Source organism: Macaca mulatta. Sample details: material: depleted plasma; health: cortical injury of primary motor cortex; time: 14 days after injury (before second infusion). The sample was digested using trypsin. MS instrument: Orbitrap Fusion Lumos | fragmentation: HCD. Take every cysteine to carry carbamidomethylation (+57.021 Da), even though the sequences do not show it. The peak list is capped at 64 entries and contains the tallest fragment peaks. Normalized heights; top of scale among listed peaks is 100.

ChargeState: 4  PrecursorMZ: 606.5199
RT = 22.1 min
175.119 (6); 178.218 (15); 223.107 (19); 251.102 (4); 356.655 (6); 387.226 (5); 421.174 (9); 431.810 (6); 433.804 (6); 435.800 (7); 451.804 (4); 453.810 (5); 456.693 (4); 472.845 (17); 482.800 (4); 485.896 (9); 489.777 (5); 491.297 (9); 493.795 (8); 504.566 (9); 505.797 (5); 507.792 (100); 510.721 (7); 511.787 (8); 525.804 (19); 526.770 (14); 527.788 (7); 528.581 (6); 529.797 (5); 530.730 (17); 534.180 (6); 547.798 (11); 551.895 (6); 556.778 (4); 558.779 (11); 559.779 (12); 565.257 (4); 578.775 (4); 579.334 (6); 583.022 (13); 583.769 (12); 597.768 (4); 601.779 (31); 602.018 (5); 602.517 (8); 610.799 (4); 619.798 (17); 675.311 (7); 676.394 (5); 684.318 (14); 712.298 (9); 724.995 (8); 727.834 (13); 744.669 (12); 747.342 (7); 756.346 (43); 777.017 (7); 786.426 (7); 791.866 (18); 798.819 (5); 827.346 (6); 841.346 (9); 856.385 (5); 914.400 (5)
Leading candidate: SYKM[Oxidation]ADEAGSEADHEGTHSTKR
Confidence: 99%
Modified residues: oxidation on M4; Calculated monoisotopic mass: 2422.0455 Da; Precursor error: +2.0 ppm; Matched intensity: 36%; Bonds covered: 11 of 21; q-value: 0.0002; Observed mass: 2422.050 Da; Order not shown by the fragments: S1-Y2, K3-D6, A12-D13, H14-E15, G16-H18, S19-K21
Peak identities: y1 at 175.119, a2 at 223.107, b2 at 251.102, b6++ at 356.655, b7++ at 421.174, b8++ at 456.693, y4 at 491.297, y14+++ at 504.566, y9++ at 526.770, parent-H2O++++ at 602.018, y11-H2O++ at 610.799, y11++ at 619.798, y12-H2O++ at 675.311, y12++ at 684.318, b6 at 712.298, y20+++ at 724.995, y13++ at 727.834, y14-H2O++ at 747.342, y14++ at 756.346, y7 at 786.426, y15++ at 791.866, b7 at 841.346, y16++ at 856.385